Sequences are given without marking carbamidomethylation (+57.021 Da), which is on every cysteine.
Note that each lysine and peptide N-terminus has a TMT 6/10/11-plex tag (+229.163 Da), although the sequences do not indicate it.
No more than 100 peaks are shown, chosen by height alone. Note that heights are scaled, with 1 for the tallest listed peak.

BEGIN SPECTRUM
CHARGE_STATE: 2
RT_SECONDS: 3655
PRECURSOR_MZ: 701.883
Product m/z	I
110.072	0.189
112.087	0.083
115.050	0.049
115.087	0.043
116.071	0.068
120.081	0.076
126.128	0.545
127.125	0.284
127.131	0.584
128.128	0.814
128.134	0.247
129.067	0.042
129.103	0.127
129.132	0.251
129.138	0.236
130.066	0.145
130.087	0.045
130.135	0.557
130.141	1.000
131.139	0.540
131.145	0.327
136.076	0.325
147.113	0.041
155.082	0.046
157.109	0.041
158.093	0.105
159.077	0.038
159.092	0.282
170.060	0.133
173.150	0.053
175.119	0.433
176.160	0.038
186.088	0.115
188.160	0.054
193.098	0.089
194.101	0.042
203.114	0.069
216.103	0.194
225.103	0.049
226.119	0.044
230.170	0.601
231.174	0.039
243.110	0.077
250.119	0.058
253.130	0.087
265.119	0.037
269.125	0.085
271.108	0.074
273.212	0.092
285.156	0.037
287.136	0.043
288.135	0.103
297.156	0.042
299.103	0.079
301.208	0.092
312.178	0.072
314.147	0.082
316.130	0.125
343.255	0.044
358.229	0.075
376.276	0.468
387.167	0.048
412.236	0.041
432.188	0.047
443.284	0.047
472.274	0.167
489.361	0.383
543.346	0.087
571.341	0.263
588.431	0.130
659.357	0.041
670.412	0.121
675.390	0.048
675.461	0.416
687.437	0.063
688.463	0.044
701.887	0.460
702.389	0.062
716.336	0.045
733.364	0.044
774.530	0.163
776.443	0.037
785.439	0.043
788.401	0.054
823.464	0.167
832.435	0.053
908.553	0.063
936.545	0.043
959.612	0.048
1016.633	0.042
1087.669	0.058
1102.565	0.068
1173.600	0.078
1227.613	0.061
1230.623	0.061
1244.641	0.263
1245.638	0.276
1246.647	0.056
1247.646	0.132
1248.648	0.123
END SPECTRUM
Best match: AGNVVH(+15.99)LYER
Chance of being right: 90%
Next best: n/a
Modifications: oxidation on H6
Calculated mass: 1401.7568 Da
Intensity explained: 60%
Source protein: Pyruvate carboxylase (Pcb, Q0E9E2)
Position in protein: 256-265
Protein's organism: Drosophila melanogaster
Stretches of unproven order: Y8-E9
Marked peaks: immonium H 110.072 | immonium R-NH3 112.087 | tag reporter 126.128 | tag reporter 127.125 | tag reporter 127.131 | tag reporter 128.128 | tag reporter 128.134 | tag reporter 129.132 | tag reporter 129.138 | tag reporter 130.135 | tag reporter 130.141 | tag reporter 131.139 | tag reporter 131.145 | immonium Y 136.076 | y(1)-H2O 157.109 | y(1)-NH3 158.093 | y(1) 175.119 | cleaved tag 230.170 | cleaved tag 13C 231.174 | a(1) 273.212 | y(2)-NH3 287.136 | b(1) 301.208 | b(2) 358.229 | b(6)++ 412.236 | b(3) 472.274 | a(4) 543.346 | b(4) 571.341 | b(5) 670.412 | precursor++ 701.887 | precursor++ 13C 702.389 | y(5)-NH3 716.336 | y(5) 733.364 | b(6) 823.464 | y(6) 832.435 | a(7) 908.553 | b(7) 936.545 | y(9) 1102.565

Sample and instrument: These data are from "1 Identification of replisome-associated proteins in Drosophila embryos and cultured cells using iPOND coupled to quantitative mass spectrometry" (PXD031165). The biological source of the sample is Drosophila melanogaster. Sample conditions: extract: iPOND streptavidin pull-down of EdU-labelled nascent chromatin; multiplexed conditions: EdU pulse and thymidine chase replicates. The proteins underwent trypsin digestion. Fragmentation mode: HCD.